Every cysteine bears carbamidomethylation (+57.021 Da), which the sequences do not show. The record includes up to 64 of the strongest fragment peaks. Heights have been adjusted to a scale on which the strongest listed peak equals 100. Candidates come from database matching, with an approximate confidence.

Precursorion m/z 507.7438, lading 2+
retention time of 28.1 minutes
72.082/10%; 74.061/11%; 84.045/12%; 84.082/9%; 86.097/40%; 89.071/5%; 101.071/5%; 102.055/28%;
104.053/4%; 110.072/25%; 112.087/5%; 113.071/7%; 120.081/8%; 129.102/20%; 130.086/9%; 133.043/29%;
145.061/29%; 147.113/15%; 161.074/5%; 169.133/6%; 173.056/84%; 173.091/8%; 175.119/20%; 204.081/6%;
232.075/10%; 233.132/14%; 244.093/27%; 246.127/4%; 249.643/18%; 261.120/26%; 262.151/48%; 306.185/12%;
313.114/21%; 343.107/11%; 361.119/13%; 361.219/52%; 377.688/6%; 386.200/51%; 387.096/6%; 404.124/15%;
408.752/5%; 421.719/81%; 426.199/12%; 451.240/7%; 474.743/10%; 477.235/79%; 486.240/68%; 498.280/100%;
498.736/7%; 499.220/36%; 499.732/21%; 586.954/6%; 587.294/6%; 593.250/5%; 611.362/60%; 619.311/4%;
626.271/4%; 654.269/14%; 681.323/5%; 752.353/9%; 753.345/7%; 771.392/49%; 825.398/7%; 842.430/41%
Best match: [Carbamyl]-EACLHVSR
Match confidence: 99%
Modifications: carbamylation on the N-terminus
Chemical formula: C40H67N15O14S
Monoisotopic mass: 1013.4713 Da
Error: +1.8 ppm
Share of listed intensity explained: 64%
Observed mass: 1013.473 Da
Peak annotations: 175.119: y1; 262.151: y2; 361.219: y3; 498.280: y4; 249.643: y4++; 611.362: y5; 306.185: y5++; 771.392: y6; 386.200: y6++; 842.430: y7; 421.719: y7++; 173.056: b1; 244.093: b2; 404.124: b3; 654.269: b5; 377.688: y6-NH3++; 825.398: y7-NH3; 145.061: a1; 626.271: a5; 498.736: p-H2O++; 204.081: int(AC-CO); 232.075: int(AC); 72.082: imm. V; 84.045: imm. E-H2O; 86.097: imm. L/I; 102.055: imm. E; 110.072: imm. H; 112.087: imm. R-NH3; 133.043: imm. C(cam)

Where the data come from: The sample was prepared from Homo sapiens. Conditions of this sample: strain: U2OS; treatment: hydroxyurea; time: 2 h; extract: His10-SUMO-2 conjugate purification (denaturing). Proteins were digested with trypsin. Method used for fragmentation: HCD.